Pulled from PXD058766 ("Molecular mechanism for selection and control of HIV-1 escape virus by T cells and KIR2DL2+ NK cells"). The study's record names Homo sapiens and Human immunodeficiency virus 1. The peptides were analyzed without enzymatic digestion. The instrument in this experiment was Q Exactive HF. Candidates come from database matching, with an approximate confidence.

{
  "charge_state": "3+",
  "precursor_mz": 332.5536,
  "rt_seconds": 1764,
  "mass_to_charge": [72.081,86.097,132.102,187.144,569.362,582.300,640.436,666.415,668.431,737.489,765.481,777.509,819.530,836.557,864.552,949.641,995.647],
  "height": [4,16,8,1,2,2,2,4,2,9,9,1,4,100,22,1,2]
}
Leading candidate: RAKGRVPVL
Conf.: high
Explained intensity: 92%
Bonds covered: 4 of 8
From protein: Phosphatidylinositol-3-phosphate phosphatase MTMR1 (MTMR1, Q13613)
Residues: 283-291
Precursor neutral mass: 994.639 Da
Labelled peaks: 132.102 is y_1, 569.362 is b_5, 668.431 is b_6, 765.481 is b_7, 864.552 is b_8, 640.436 is a_6, 737.489 is a_7, 836.557 is a_8, 995.647 is prec, 72.081 is imm(V), 86.097 is imm(L/I)